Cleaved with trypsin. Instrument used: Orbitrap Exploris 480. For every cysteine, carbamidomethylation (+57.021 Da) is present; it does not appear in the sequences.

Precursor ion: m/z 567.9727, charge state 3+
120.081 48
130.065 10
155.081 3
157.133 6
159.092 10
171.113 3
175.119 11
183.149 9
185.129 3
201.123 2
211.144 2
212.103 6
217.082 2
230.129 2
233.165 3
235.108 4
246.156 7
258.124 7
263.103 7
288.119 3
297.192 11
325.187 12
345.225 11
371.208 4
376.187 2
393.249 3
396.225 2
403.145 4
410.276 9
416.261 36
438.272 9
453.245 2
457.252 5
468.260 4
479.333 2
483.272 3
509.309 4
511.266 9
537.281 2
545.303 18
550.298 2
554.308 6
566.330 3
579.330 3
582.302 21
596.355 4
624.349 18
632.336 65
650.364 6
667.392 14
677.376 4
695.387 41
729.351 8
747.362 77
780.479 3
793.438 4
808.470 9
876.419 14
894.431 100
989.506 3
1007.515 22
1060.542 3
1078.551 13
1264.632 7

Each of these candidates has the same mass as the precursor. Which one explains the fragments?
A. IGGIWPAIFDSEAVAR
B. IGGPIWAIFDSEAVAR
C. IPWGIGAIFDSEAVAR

IGGPIWAIFDSEAVAR, option B.

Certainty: secure, 99%
Fragment ions: 894.431 y8; 747.362 y7; 632.336 y6; 120.081 F immonium; 695.387 b7; 416.261 y4; 1007.515 y9; 545.303 y5; 624.349 b6; 876.419 y8-H2O; 667.392 a7; 1078.551 y10; 325.187 b4; 297.192 a4; 345.225 y3; 175.119 y1; 159.092 W immonium; 183.149 PI-CO internal; 511.266 y14³⁺; 410.276 a5; 438.272 b5; 808.470 b8; 729.351 y7-H2O; 246.156 y2; 263.103 FD internal; 258.124 WA internal; 1264.632 y11; 212.103 GGP internal; 157.133 AI-CO internal; 596.355 a6; 468.260 PIWA internal; 677.376 b7-H2O; 403.145 DSEA internal; 371.208 IWA internal; 235.108 FD-CO internal; 171.113 b2; 780.479 a8; 185.129 AI internal; 989.506 y9-H2O; 1060.542 y10-H2O; 288.119 SEA internal; 155.081 GP internal; 217.082 SE internal; 211.144 PI internal; 230.129 WA-CO internal; 376.187 IFD internal